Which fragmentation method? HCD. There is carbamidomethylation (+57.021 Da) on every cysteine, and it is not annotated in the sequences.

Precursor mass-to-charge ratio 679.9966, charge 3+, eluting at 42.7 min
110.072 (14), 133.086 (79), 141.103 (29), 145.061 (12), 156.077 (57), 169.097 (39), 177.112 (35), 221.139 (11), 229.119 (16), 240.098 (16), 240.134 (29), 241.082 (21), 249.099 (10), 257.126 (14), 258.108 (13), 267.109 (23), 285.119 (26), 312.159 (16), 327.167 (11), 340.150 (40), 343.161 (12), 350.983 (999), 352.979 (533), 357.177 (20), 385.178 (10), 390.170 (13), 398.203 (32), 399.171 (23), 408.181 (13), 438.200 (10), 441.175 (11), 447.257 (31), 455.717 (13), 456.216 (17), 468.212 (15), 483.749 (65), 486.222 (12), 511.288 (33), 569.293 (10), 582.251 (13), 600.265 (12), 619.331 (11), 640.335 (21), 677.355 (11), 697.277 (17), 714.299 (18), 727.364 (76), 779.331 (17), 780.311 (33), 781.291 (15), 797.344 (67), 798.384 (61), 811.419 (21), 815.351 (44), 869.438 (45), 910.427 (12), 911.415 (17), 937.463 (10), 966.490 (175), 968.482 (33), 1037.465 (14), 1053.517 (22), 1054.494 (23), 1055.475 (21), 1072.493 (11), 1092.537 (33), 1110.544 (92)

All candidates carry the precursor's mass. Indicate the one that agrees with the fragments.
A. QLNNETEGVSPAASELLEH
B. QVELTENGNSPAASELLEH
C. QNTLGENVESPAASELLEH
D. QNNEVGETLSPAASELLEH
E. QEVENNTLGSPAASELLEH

E - QEVENNTLGSPAASELLEH. Matching b and y ions: 12 for A, 13 for B, 12 for C, 12 for D and 18 for E.

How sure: 99%
Peak identities: imm(H) (110.07) | y1 (156.08) | b2-H2O (240.10) | int(PAA) (240.13) | b2-NH3 (241.08) | b2 (258.11) | y2-H2O (267.11) | y2 (285.12) | int(SPAA) (327.17) | b3-NH3 (340.15) | int(VEN) (343.16) | b3 (357.18) | y3 (398.20) | b4-H2O (468.21) | y9 2+ (483.75) | b4 (486.22) | y4 (511.29) | int(PAASEL) (569.29) | b5-H2O (582.25) | b5 (600.27) | y5 (640.34) | b6-NH3 (697.28) | b6 (714.30) | y6 (727.36) | b7-H2O (797.34) | b7 (815.35) | y8 (869.44) | b8-H2O (910.43) | b8-NH3 (911.42) | y9 (966.49) | y10 (1053.52) | b10-NH3 (1055.48) | b10 (1072.49) | y11-H2O (1092.54) | y11 (1110.54)